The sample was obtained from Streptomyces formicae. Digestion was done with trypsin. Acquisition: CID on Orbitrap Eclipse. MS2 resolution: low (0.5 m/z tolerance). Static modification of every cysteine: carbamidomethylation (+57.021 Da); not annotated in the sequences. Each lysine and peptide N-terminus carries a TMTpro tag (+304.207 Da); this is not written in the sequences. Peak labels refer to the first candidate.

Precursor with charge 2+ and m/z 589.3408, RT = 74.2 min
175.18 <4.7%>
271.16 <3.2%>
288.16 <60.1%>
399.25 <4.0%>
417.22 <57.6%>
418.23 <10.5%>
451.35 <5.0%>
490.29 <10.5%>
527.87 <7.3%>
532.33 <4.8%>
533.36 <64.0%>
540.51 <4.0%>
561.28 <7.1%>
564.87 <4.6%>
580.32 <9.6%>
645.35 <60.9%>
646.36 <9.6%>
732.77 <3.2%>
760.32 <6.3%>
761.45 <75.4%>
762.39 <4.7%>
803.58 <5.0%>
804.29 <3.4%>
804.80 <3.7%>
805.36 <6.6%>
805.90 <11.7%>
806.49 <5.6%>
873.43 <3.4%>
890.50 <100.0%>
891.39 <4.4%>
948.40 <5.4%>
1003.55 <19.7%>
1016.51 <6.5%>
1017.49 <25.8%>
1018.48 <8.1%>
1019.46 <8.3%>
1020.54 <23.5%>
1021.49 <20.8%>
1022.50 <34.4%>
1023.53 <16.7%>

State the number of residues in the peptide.
Length: 7 residues.

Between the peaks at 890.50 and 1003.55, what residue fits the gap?
The gap amounts to 113.05; the matching residue is leucine or isoleucine (L/I) at residue mass 113.08.

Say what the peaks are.
y1 175.18, y2-NH3 271.16, y2 288.16, y3-H2O 399.25, y3 417.22, y4 532.33, b2 533.36, precursor-H2O++ 580.32, y5 645.35, b3 646.36, y6 760.32, b4 761.45, b4 13C 762.39, b5-NH3 873.43, b5 890.50, b5 13C 891.39, b6 1003.55

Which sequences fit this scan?
LDLDELR, 0.99

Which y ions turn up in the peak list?
y1, y2, y3, y4, y5 and y6.

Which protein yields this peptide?
Siderophore biosynthesis non-ribosomal peptide synthetase modules, Bacillibactin synthetase component F (KY5_3443c, A0A291Q9S9), residues 7260 to 7266 (other genes whose proteins hold it: 3).

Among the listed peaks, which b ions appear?
b2, b3, b4, b5 and b6.

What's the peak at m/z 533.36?
m/z 533.36: b2, the first 2 residues (LD), charge 1+.